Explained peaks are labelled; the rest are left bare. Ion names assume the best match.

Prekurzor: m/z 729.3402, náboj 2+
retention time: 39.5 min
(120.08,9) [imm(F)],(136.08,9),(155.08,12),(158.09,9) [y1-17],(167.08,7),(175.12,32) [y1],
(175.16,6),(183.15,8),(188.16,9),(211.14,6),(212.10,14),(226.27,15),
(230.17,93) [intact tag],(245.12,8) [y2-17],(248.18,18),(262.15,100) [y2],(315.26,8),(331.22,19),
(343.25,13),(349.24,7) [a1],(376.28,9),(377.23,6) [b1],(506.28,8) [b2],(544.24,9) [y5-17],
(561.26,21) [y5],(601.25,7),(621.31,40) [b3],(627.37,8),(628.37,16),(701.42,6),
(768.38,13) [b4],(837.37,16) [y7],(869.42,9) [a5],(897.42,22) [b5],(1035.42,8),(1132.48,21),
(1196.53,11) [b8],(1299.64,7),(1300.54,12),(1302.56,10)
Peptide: (tmt)-FEDFEPSDSR (prob. 0.99)
Theoretical neutral mass: 1456.6673 Da
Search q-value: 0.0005
Source protein: E3 ubiquitin-protein ligase HECTD3 (HECTD3, Q5T447)
Protein positions: 760-769

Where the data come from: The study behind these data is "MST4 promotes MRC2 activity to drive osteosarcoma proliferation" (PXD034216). organism=Homo sapiens. The sample: strain: SaOS-2; material: osteosarcoma cells; tmt mix: MST4 overexpression and empty vector control, three replicates each. Digest: trypsin. The measurements used Orbitrap Fusion as the mass spectrometer and HCD for fragmentation.